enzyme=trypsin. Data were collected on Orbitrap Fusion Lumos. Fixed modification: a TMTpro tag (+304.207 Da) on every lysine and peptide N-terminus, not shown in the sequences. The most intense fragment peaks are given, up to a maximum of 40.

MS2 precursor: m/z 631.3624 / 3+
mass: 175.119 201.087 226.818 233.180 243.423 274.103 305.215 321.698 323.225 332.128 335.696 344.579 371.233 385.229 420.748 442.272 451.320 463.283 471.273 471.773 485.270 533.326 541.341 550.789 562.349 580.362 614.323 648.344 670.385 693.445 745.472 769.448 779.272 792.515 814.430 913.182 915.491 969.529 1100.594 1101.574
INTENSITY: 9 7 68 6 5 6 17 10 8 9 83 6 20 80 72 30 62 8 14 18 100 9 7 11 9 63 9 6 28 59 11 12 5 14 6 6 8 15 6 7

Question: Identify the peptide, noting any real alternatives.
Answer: HVQ(+0.98)VAEMVIEK - very high, 99%

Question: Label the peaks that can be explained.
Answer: 201.087 -> int(AE) | 305.215 -> whole tag | 332.128 -> int(AEM) | 335.696 -> b3^2+ | 385.229 -> b4^2+ | 420.748 -> b5^2+ | 442.272 -> b1 | 451.320 -> y1 | 485.270 -> b6^2+ | 541.341 -> b2 | 550.789 -> b7^2+ | 562.349 -> y2-H2O | 580.362 -> y2 | 670.385 -> b3 | 693.445 -> y3 | 769.448 -> b4 | 792.515 -> y4 | 969.529 -> b6